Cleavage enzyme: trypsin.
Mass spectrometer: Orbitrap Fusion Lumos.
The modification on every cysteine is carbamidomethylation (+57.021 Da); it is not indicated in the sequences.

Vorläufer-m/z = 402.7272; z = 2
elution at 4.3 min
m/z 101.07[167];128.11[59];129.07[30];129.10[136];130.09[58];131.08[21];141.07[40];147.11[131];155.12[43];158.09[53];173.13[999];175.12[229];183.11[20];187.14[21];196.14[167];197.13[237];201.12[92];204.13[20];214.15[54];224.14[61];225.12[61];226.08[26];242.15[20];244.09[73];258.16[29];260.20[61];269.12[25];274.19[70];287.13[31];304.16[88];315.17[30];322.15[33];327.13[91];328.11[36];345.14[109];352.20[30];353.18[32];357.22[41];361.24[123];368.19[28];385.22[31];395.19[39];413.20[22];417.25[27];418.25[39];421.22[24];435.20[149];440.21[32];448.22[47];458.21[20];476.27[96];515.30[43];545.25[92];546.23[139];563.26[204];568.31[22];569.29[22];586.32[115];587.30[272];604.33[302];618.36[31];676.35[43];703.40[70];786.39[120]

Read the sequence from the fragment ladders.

Given a precursor m/z of 402.7272 and a charge of 2+, the neutral mass equals 803.440 Da.

Start at 19.018 (water plus a proton) and follow the y series from the C-terminus:
y1 147.11: +128.09 = K
y2 260.20: +113.09 = L/I
y3 361.24: +101.04 = T
y4 476.27: +115.03 = D
y5 604.33: +128.06 = Q
y6 703.40: +99.07 = V
End of the y ladder to MH+: 101.05 = T

TVQDTLK, calculated mass 803.439 Da, is the peptide that was matched. These steps cannot tell L from I.

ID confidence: 99%
Peak labels:
101.07 immonium Q
129.10 y1-H2O
130.09 y1-NH3
147.11 y1
173.13 a2
183.11 b2-H2O
201.12 b2
244.09 int(QD)
260.20 y2
327.13 int(QDT-H2O)
345.14 int(QDT)
352.20 y6²⁺
361.24 y3
476.27 y4
586.32 y5-H2O
587.30 y5-NH3
604.33 y5
703.40 y6